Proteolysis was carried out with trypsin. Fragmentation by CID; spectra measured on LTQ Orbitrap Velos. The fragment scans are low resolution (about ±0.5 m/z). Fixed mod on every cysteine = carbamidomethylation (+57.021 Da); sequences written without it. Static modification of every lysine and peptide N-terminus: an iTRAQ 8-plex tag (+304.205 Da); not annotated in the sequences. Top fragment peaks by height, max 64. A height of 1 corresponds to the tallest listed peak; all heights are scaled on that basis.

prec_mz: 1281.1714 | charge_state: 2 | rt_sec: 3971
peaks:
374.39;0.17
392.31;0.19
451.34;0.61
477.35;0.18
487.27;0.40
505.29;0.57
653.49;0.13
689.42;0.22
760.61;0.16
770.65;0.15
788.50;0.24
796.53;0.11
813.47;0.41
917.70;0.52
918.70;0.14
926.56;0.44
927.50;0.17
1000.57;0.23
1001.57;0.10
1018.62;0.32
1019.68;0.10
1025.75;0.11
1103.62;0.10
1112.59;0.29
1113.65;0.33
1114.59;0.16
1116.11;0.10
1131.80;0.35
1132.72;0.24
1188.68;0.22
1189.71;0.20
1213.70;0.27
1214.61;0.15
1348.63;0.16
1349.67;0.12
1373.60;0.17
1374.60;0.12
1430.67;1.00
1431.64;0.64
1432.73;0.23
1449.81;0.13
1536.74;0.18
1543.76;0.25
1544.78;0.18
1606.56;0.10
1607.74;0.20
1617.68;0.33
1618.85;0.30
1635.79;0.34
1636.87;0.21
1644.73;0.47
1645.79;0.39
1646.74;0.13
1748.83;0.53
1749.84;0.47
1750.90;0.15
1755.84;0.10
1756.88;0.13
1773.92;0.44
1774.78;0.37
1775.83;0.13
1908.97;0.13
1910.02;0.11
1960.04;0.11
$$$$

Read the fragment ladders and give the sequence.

Precursor m/z = 1281.1714, charge = 2+, neutral mass = 2560.328 Da.

y-ion ladder, read starting at the C-terminus, from H2O plus a proton (19.018):
y1 451.34: +432.32 = K(+304.21)
y3 653.49: +202.15 = a gap (could be A + M, or D + S, or T + T, in either order)
y4 813.47: +159.98 = C(+57.02)
y5 926.56: +113.09 = L/I
y6 1025.75: +99.19 = V
y7 1112.59: +86.84 = S
y8 1213.70: +101.11 = T
y9 1373.60: +159.90 = C(+57.02)
y10 1430.67: +57.07 = G
y11 1543.76: +113.09 = L/I
y12 1644.73: +100.97 = T
y13 1773.92: +129.19 = E
y(n) 1960.04: +186.12 = a gap (could be W, or A + D, or E + G, or S + V, in either order)
What remains between the final y ion and the whole peptide (MH+)? 601.30 = a gap (could be C(+57.02) + H, after taking off the terminal +304.21, in either order)

b ions in order from the N-terminus, measured from a proton (1.007):
b1 392.31: +391.30 = S with the terminal +304.21
b2 505.29: +112.98 = L/I
b4 689.42: +184.13 = a gap (could be A + L/I, or P + S, in either order)
b5 788.50: +99.08 = V
b6 917.70: +129.20 = E
b7 1018.62: +100.92 = T
b8 1131.80: +113.18 = L/I
b9 1188.68: +56.88 = G
b10 1348.63: +159.95 = C(+57.02)
b11 1449.81: +101.18 = T
b12 1536.74: +86.93 = S
b13 1635.79: +99.05 = V
b14 1748.83: +113.04 = L/I
b15 1908.97: +160.14 = C(+57.02)
Between the last b ion and the whole peptide (MH+ - H2O): 634.35 = a gap (residues unknown)

The complement of y 1960.04 lies 97.01 from b 505.29: P
The complement of y 1960.04 lies 87.12 from b 689.42: S

These singly charged ions give only part of the sequence: SLPSVETLGCTSVLC(202.15 Da)K. Read L as L or I.

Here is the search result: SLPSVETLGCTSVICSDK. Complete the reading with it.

SD weighs 202.059, for the gap of 202.15.
Whole peptide: calculated 2560.334 Da, measured 2560.328.

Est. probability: 99%
Fragment annotation: y10 1430.67, y10 13C 1431.64, y1 451.34, b2 505.29, b14 1748.83, b6 917.70, b14 13C 1749.84, y12 1644.73, y5 926.56, y13 1773.92, y4 813.47, b2-H2O 487.27, y12 13C 1645.79, y13 13C 1774.78, b8 1131.80, b13 1635.79, b8-H2O 1113.65, b7 1018.62, y7 1112.59, y8 1213.70, y11 1543.76, b8 13C 1132.72, b5 788.50, b7-H2O 1000.57, b4 689.42, b9 1188.68, b13 13C 1636.87, b9 13C 1189.71, b1 392.31, a2 477.35, y11 13C 1544.78, b12 1536.74, y5 13C 927.50, y9 1373.60, b10 1348.63, b8-H2O 13C 1114.59, y8 13C 1214.61, b6 13C 918.70, b11 1449.81, y3 653.49, b15 1908.97, y13-NH3 1756.88, b10 13C 1349.67, y9 13C 1374.60, y15 1960.04, y6 1025.75, b15 13C 1910.02, b7-H2O 13C 1001.57, y13-H2O 1755.84, b7 13C 1019.68, a8 1103.62